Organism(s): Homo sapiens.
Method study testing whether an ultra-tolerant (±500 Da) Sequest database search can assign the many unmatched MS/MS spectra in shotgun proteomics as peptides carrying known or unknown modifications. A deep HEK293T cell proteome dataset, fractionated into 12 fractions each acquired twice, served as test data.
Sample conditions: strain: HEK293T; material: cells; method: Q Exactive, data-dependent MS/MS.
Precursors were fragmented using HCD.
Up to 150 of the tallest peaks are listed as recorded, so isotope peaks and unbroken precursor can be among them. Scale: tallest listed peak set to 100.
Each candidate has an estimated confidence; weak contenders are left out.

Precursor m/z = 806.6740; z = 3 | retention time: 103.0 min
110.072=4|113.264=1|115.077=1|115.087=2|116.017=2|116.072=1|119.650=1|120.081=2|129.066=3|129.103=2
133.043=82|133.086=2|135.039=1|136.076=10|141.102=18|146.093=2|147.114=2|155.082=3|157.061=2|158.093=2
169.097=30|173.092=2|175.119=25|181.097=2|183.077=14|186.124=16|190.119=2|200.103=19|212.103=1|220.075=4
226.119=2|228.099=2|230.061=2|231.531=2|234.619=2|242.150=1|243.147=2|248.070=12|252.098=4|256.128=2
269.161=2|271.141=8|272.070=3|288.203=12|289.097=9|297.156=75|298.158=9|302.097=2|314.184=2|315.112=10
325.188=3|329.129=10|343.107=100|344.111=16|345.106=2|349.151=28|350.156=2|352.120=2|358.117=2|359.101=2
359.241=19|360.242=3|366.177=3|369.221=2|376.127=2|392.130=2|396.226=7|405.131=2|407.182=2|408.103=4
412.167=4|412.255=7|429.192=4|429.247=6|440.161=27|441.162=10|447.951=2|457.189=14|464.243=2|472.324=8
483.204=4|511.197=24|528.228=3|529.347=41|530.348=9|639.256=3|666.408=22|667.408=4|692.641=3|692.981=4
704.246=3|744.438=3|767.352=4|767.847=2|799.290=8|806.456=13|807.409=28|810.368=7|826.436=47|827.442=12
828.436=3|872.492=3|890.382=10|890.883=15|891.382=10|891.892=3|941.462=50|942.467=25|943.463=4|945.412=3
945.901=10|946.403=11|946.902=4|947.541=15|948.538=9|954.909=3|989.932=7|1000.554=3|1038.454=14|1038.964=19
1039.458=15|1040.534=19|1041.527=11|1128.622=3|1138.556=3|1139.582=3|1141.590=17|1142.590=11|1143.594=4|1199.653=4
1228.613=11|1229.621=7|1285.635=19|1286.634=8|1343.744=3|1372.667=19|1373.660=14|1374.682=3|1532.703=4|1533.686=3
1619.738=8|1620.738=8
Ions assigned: y1 (175.119), y2 (288.203), y3 (359.241), y4 (472.324), y5 (529.347), y6 (666.408), y7 (826.436), y8 (941.462), y9 (1040.534), y10 (1141.590), y11 (1228.613), y12 (1285.635), y13 (1372.667), y14 (1532.703), y15 (1619.738), y15(2+) (810.368), y16(2+) (890.382), y18(2+) (989.932), y19(2+) (1038.454), y19(3+) (692.641), b2 (183.077), b3 (343.107), b4 (440.161), b5 (511.197), b6 (639.256), b7 (799.290), y1-NH3 (158.093), y17-H2O(2+) (945.412), y17-NH3(2+) (945.901), a2 (155.082), a3 (315.112), a4 (412.167), a5 (483.204), int. PA-CO (141.102), int. PA (169.097), int. AQ (200.103), int. C[Carbamidomethyl]S-CO (220.075), int. C[Carbamidomethyl]S-H2O (230.061), int. GLA (242.150), int. C[Carbamidomethyl]S (248.070), int. QC[Carbamidomethyl] (289.097), int. PAQ (297.156), int. AC[Carbamidomethyl]P (329.129), int. QC[Carbamidomethyl]S-H2O (358.117), int. QC[Carbamidomethyl]S (376.127), int. C[Carbamidomethyl]SC[Carbamidomethyl] (408.103), int. C[Carbamidomethyl]PAQ (457.189), int. PAQC[Carbamidomethyl]SC[Carbamidomethyl] (704.246), immonium H (110.072), immonium C(cam) (133.043), int. PAQ isotope (298.158), b3 isotope (344.111), y3 isotope (360.242), b4 isotope (441.162), y5 isotope (530.348), y6 isotope (667.408), y19(3+) isotope (692.981), y7 isotope (827.442), y16(2+) isotope (890.883), y16(2+) 2nd isotope (891.382), y16(2+) 3rd isotope (891.892), y8 isotope (942.467), y8 2nd isotope (943.463), y17-NH3(2+) isotope (946.403), y17-NH3(2+) 2nd isotope (946.902), y19(2+) isotope (1038.964), y19(2+) 2nd isotope (1039.458), y10 isotope (1142.590), y10 2nd isotope (1143.594), y11 isotope (1229.621), y12 isotope (1286.634), y13 isotope (1373.660), y15 isotope (1620.738)
Best match: [Gln->pyro-Glu]-QAC[Carbamidomethyl]PAQC[Carbamidomethyl]SC[Carbamidomethyl]SGSTVDC[Carbamidomethyl]HGLALR
Est. probability: 99%
Alternative assignments: none close
Modifications: cyclisation to pyroglutamate on the N-terminus, carbamidomethylation on C3, carbamidomethylation on C7, carbamidomethylation on C9 and carbamidomethylation on C16 | Matched intensity: 79% | Cleavages seen: 20 of 21 | Protein's organism: Homo sapiens | Order not shown by the fragments: Q1-A2